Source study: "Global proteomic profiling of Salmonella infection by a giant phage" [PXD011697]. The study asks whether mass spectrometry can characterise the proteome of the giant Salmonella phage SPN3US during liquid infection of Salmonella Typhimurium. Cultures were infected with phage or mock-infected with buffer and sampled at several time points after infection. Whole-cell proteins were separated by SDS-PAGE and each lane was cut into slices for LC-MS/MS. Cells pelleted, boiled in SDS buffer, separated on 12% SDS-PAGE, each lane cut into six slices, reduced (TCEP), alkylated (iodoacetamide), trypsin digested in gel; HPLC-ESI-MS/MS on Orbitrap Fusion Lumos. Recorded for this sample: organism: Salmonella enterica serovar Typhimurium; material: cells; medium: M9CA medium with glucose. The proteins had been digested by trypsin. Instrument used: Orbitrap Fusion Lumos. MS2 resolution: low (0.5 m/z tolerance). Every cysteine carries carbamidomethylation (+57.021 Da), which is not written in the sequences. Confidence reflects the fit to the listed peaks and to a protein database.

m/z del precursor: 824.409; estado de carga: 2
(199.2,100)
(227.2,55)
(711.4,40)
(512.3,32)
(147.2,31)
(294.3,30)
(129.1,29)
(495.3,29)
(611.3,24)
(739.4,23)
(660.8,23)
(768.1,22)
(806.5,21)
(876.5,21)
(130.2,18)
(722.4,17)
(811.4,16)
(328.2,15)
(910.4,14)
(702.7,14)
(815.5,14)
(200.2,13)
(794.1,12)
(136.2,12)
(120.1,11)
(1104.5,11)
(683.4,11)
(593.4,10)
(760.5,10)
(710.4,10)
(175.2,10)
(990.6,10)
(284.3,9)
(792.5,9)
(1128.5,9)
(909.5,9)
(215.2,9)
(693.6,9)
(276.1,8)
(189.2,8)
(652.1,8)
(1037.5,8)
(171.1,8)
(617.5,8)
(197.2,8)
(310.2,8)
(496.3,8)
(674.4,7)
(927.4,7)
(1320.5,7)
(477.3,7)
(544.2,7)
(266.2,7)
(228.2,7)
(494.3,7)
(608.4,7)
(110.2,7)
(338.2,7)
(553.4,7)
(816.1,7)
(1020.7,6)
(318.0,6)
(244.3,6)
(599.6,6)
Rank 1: ILTSENNHQVW[Dioxidation]FK, very likely, 90%
Mods: dioxidation on W11 | Chemical formula: C74H110N20O23 | Monoisotopic mass: 1646.8053 Da | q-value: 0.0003 | Neutral mass: 1646.803 Da | Order taken from the database: none
Fragment annotation:
199.2,a2
227.2,b2
711.4,y11 2+
512.3,y3
147.2,y1
294.3,y2
129.1,y1-H2O
495.3,y3-NH3
611.3,y4
739.4,y5
660.8,y10 2+
768.1,y12 2+
876.5,y6
722.4,y5-NH3
328.2,b3
815.5,precursor-H2O 2+
120.1,imm. F
1104.5,y8
593.4,y4-H2O
990.6,y7
909.5,b8
276.1,y2-H2O
1037.5,b9
617.5,y9 2+
310.2,b3-H2O
496.3,y3-NH3 M+1
1320.5,y10
494.3,y3-H2O
608.4,y9-H2O 2+
110.2,imm. H